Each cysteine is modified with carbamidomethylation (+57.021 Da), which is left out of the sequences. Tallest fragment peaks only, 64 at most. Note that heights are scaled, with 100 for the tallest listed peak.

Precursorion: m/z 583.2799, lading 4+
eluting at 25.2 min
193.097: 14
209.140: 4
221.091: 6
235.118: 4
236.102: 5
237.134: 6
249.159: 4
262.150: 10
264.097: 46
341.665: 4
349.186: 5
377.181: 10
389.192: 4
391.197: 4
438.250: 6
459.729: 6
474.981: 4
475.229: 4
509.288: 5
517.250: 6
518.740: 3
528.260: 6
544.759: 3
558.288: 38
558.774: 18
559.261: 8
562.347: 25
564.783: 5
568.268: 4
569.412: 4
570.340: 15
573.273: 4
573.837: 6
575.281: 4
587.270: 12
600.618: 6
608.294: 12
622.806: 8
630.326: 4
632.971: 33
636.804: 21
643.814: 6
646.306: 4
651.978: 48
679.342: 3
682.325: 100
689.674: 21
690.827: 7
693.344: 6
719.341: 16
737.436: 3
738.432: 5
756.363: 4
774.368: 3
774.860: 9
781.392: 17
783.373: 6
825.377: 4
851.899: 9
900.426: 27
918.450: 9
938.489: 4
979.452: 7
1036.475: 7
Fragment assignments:
ion	m/z
y2	262.15
y3	391.20
y6	682.33
y6++	341.67
y7	781.39
y8	918.45
y8++	459.73
y12++	690.83
y13++	719.34
y14++	783.37
y15++	851.90
y15+++	568.27
y16++	900.43
y16+++	600.62
y17+++	632.97
y18+++	651.98
y19+++	689.67
b2	264.10
b3	377.18
y14-H2O++	774.37
y14-NH3++	774.86
a2	236.10
a3	349.19
internal HV-CO	209.14
internal PH	235.12
internal HV	237.13
internal GPPH	389.19
internal PPHQG	517.25
What it could be:
1. (carb)-GYLGPPHQGPPMHHVPGHESR, 99%
Share of listed intensity explained: 60%; Source protein: Cleavage stimulation factor subunit 2 (CSTF2, P33240); Location: 345-365; Order not shown by the fragments: G1-Y2, P10-H13, P16-H18, S20-R21

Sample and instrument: This sample is of Homo sapiens origin. Recorded for this sample: strain: BT-474; material: cultured breast cancer cells; extract: full proteome, hydrophilic strong anion exchange fractionation; fraction: 6. Enzymatic digestion was performed using trypsin. Fragmentation was done with HCD.